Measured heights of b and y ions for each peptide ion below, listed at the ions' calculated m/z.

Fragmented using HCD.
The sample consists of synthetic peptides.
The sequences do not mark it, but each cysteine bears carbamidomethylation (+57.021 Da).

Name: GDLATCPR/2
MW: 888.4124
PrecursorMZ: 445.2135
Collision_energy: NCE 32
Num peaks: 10
173.056 9 b2
175.119 4 y1
267.129 2 y4++
272.172 17 y2
286.140 20 b3
357.177 2 b4
432.202 18 y3
533.250 97 y4
604.287 100 y5
717.371 15 y6

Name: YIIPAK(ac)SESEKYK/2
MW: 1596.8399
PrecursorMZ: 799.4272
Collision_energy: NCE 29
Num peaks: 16
147.113 2 y1
277.155 58 b2
310.176 3 y2
390.239 5 b3
438.271 2 y3
520.767 2 y8++
556.285 2 y9++
604.812 100 y10++
654.346 2 y5
661.354 32 y11++
783.388 2 y6
870.420 7 y7
1040.526 4 y8
1111.563 6 y9
1208.616 79 y10
1321.700 10 y11

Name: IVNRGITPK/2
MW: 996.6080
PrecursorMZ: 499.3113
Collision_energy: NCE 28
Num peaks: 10
147.113 18 y1
213.160 12 b2
244.166 95 y2
345.213 17 y3
393.235 9 y7++
442.769 16 y8++
653.409 14 b6
754.457 100 b7
785.463 32 y7
884.531 7 y8

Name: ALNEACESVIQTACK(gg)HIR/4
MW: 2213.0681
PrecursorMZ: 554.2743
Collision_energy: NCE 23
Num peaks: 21
185.128 16 b2
299.171 5 b3
376.529 5 y8+++
414.219 16 y5++
428.214 6 b4
449.737 5 y6++
499.251 8 b5
500.261 25 y7++
564.291 50 y8++
572.615 12 y13+++
596.294 9 y14+++
620.833 100 y9++
670.367 28 y10++
677.323 35 y16+++
713.883 34 y11++
778.404 22 y12++
788.324 5 b7
875.356 13 b8
893.938 25 y14++
963.943 11 b16++
974.425 6 b9

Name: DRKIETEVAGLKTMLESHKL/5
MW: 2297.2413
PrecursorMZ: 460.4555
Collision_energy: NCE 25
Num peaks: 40
132.102 13 y1
199.132 7 y3++
242.648 100 y4++
260.197 17 y2
272.135 7 b2
307.169 17 y5++
320.172 3 y8+++
321.682 10 b5++
362.871 13 y9+++
363.711 10 y6++
397.256 27 y3
400.230 10 b3
419.573 10 y11+++
429.231 10 y7++
436.727 40 b7++
443.252 23 y12+++
476.274 7 y13+++
479.755 27 y8++
481.272 23 b13+++
484.288 93 y4
486.261 60 b8++
519.289 23 y14+++
521.780 17 b9++
524.952 77 b14+++
543.802 23 y9++
550.291 27 b10++
552.971 20 y15+++
562.647 43 b15+++
605.661 37 b16+++
606.833 27 b11++
613.330 40 y5
628.855 33 y11++
642.357 7 b5
664.374 17 y12++
670.880 17 b12++
713.908 13 y13++
721.404 10 b13++
726.414 7 y6
786.924 13 b14++
843.466 7 b15++

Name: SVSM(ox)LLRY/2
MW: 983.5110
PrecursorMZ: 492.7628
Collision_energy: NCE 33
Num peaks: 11
182.081 7 y1
187.108 31 b2
274.140 5 b3
338.182 20 y2
356.197 2 y5++
399.713 9 y6++
451.266 27 y3
564.350 49 y4
711.386 13 y5
798.418 100 y6
803.444 2 b7

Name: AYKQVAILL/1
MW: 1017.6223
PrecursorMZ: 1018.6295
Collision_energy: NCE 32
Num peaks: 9
235.108 7 b2
245.186 4 y2
363.203 27 b3
491.261 100 b4
590.330 71 b5
661.367 81 b6
774.451 98 b7
784.529 10 y7
887.535 50 b8

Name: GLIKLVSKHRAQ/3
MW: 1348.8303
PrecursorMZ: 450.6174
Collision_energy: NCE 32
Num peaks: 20
147.076 22 y1
171.113 22 b2
218.114 4 y2
256.140 33 y4++
284.197 8 b3
320.188 5 y5++
363.704 17 y6++
374.215 25 y3
412.292 3 b4
413.238 22 y7++
469.780 56 y8++
511.274 100 y4
525.376 9 b5
533.828 98 y9++
590.370 60 y10++
624.444 7 b6
639.369 25 y5
726.401 72 y6
825.469 40 y7
938.553 33 y8

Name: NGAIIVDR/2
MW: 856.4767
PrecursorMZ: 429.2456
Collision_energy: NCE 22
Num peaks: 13
172.072 25 b2
175.119 7 y1
243.109 68 b3
251.653 2 y4++
290.146 5 y2
308.195 7 y5++
356.193 19 b4
389.214 34 y3
469.277 2 b5
502.298 100 y4
615.382 92 y5
686.420 20 y6
743.441 10 y7

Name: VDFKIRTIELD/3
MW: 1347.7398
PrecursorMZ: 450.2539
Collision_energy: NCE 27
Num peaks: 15
134.045 100 y1
215.103 24 b2
247.129 18 y2
362.171 4 b3
487.295 19 b8++
494.295 2 y8++
551.816 95 b9++
567.830 6 y9++
603.350 2 b5
608.358 22 b10++
625.343 8 y10++
859.488 2 y7
860.499 4 b7
973.583 4 b8
1102.625 19 b9